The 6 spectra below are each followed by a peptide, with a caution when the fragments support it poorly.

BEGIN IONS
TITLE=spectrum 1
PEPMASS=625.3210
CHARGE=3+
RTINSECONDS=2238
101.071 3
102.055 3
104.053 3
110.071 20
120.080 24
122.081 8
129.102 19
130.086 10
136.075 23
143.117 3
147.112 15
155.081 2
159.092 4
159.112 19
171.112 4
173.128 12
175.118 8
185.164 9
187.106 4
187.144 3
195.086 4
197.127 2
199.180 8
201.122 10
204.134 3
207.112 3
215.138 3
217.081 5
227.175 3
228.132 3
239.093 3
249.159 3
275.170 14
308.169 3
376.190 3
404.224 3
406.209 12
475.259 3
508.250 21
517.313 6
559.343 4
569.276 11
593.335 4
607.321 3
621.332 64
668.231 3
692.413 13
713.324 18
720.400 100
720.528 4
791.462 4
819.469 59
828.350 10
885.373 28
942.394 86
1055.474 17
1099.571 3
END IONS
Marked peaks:
147.112,y1
275.170,y3
406.209,y4
569.276,y5
713.324,y7
828.350,y8
885.373,y9
942.394,y10
1055.474,y11
195.086,b2
308.169,b3
508.250,b5
621.332,b6
720.400,b7
819.469,b8
129.102,y1-H2O
130.086,y1-NH3
201.122,y2-NH3
593.335,a6
143.117,internal GI-CO
171.112,internal GI
228.132,internal IGG
102.055,immonium E
104.053,immonium M
110.071,immonium H
136.075,immonium Y
Candidate peptides: {"HGIEALVVIGGDGSYMGAK": 0.99}
Matched intensity: 76%

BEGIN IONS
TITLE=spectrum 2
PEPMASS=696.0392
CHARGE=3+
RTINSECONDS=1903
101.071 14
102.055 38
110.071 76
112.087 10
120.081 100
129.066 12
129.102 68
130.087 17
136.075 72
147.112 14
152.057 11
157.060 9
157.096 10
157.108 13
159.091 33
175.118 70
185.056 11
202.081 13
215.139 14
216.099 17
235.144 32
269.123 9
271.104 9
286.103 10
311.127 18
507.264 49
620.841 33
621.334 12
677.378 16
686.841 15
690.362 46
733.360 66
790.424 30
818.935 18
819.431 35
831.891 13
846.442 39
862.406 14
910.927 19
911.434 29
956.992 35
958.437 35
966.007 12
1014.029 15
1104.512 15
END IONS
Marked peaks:
175.118,y1
507.264,y4
733.360,y6
846.442,y7
620.841,b10++
677.378,b11++
790.424,b13++
818.935,b14++
157.108,y1-H2O
956.992,y16-NH3++
120.081,b2-NH3++
690.362,p-NH3+++
101.071,immonium Q
102.055,immonium E
112.087,immonium R-NH3
819.431,b14++ iso1
Candidate peptides: {"RVIEQTVREELPEGFQR": 0.90}
Matched intensity: 49%

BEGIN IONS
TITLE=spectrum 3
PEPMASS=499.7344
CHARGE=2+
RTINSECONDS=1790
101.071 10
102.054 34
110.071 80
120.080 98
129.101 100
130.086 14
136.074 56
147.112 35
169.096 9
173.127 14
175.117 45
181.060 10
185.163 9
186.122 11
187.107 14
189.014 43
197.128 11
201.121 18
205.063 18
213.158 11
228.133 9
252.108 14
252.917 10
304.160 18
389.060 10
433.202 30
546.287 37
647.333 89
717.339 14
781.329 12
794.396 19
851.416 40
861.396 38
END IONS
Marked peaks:
175.117,y1
304.160,y2
433.202,y3
546.287,y4
647.333,y5
794.396,y6
851.416,y7
205.063,b2
102.054,immonium E
120.080,immonium F
Candidate peptides: {"M[+15.9949]GFTIEER": 0.99}
Matched intensity: 44%

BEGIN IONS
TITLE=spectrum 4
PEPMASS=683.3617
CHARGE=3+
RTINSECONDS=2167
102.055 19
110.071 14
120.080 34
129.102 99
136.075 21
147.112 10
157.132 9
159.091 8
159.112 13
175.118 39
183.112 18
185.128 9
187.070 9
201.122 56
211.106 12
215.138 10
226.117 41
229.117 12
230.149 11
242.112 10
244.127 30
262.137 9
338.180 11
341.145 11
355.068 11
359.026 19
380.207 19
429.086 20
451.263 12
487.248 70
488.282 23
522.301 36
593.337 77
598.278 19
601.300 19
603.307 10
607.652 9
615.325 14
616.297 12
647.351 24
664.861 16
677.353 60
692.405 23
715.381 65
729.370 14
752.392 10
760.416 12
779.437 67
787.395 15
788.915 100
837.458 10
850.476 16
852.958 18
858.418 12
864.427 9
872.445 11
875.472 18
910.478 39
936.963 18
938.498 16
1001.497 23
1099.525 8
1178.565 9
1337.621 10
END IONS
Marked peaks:
175.118,y1
488.282,y4
603.307,y5
380.207,y6++
615.325,y10++
664.861,y11++
715.381,y12++
788.915,y13++
852.958,y14++
910.478,y15++
229.117,b2
1099.525,y9-NH3
211.106,b2-H2O
601.300,b5-H2O
102.055,a1
201.122,a2
677.353,p-H2O+++
120.080,immonium F
Candidate peptides: {"EVDKFTVIELDRDLAER": 0.99}
Matched intensity: 37%

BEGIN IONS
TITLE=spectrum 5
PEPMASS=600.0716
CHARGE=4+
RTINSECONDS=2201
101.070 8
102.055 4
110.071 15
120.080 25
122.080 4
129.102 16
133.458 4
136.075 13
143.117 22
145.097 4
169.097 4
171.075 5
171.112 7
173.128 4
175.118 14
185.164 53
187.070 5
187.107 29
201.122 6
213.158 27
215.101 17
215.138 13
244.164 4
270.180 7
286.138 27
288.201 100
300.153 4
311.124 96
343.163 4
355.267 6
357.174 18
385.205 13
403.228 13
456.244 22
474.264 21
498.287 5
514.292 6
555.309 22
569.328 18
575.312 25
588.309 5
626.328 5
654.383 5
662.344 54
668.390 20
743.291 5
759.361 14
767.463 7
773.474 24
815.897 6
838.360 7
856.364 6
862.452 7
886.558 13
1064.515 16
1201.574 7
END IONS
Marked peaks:
175.118,y1
288.201,y2
403.228,y3
474.264,y4
575.312,y5
662.344,y6
862.452,y8
1064.515,y10
1201.574,y11
759.361,y14++
815.897,y15++
213.158,b2
270.180,b3
498.287,b5
569.328,b6
668.390,b7
767.463,b8
185.164,a2
143.117,internal GI-CO
171.112,internal GI
173.128,internal LS-CO
187.070,internal DA
201.122,internal LS
286.138,internal GID
300.153,internal IDA
357.174,internal GIDA
385.205,internal VGID
101.070,immonium Q
110.071,immonium H
Candidate peptides: {"IVGIDAVVLSTQHSDSISTADLR": 0.99}
Matched intensity: 60%

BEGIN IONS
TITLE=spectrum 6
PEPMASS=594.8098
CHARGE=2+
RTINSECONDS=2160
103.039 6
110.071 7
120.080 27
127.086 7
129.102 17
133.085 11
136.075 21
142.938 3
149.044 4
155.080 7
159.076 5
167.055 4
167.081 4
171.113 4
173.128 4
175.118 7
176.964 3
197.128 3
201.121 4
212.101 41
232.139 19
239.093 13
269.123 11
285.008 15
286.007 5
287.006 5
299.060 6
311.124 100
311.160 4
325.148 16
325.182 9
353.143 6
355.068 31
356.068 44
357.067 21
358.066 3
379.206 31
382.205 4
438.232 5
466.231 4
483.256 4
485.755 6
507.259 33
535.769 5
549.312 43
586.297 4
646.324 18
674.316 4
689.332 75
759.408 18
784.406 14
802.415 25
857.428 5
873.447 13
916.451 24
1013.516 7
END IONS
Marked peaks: none made
Candidate peptides: unknown

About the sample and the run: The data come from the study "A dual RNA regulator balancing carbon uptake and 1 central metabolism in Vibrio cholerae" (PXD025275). Source organism: Vibrio cholerae O1 biovar El Tor str. N16961. Conditions of this sample: material: cell lysate immunoprecipitate; genotype: wild type with empty vector control; treatment: anti-FLAG pull-down; medium: LB; time: mid-log phase. Proteins were cut into peptides with trypsin. Instrument: Q Exactive Plus, HCD.